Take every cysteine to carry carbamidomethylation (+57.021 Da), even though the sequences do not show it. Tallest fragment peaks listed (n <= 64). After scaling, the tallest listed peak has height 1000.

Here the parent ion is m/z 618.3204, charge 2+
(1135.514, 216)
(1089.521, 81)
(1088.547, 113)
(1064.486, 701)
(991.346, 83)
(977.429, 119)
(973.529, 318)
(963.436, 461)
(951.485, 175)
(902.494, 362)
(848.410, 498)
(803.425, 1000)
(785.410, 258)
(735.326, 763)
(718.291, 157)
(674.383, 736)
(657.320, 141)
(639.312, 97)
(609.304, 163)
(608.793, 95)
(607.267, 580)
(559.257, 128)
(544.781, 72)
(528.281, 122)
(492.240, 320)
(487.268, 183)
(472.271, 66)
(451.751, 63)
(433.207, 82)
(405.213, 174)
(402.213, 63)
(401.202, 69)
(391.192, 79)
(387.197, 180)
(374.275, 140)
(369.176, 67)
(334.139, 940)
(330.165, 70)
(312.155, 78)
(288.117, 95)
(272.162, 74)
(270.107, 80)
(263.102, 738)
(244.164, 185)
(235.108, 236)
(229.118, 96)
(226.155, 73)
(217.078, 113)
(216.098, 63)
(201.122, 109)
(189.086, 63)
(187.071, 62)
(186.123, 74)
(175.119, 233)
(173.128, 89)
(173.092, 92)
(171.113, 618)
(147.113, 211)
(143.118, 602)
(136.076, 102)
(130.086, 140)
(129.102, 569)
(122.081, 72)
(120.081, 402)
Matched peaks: 147.113 (y(1)), 374.275 (y(3)), 674.383 (y(7)), 803.425 (y(8)), 402.213 (y(8)²⁺), 902.494 (y(9)), 451.751 (y(9)²⁺), 973.529 (y(10)), 487.268 (y(10)²⁺), 1088.547 (y(11)), 544.781 (y(11)²⁺), 263.102 (b(2)), 334.139 (b(3)), 433.207 (b(4)), 1089.521 (b(11)), 129.102 (y(1)-H2O), 130.086 (y(1)-NH3), 472.271 (y(4)-NH3), 785.410 (y(8)-H2O), 235.108 (a(2)), 405.213 (a(4)), 187.071 (internal DA), 201.122 (internal VE-CO), 229.118 (internal VE), 120.081 (imm(F))
Shortlist:
1. FDAVEGGADKVK (0.90)
PTMs: none
Formula: C54H86N14O19
Monoisotopic mass: 1234.6194 Da
Intensity explained: 47%
Cleavages seen: 7 of 11
Protein match: Filamin-A (Flna, A0A2B4S6V6)
Residues: 1665-1676
Protein's organism: Stylophora pistillata
Precursor neutral mass: 1234.626 Da
Probable second peptide in the scan: VATDLQDTSER (2+, m/z 617.80): 171.113 (b(2)), 175.119 (y(1)), 272.162 (b(3)), 391.192 (y(3)), 492.240 (y(4)), 607.267 (y(5)), 735.326 (y(6)), 848.410 (y(7)), 963.436 (y(8)), 1064.486 (y(9)), 1135.514 (y(10))

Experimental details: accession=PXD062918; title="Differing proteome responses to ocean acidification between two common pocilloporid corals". Organism of origin: Stylophora pistillata. Sample details: material: whole body tissue; treatment: seawater pCO2 ~940 ppm; time: 62 days; medium: seawater at 28 C; method: Q Exactive HF, label-free. Proteolysis: trypsin. The spectra were recorded with HCD fragmentation.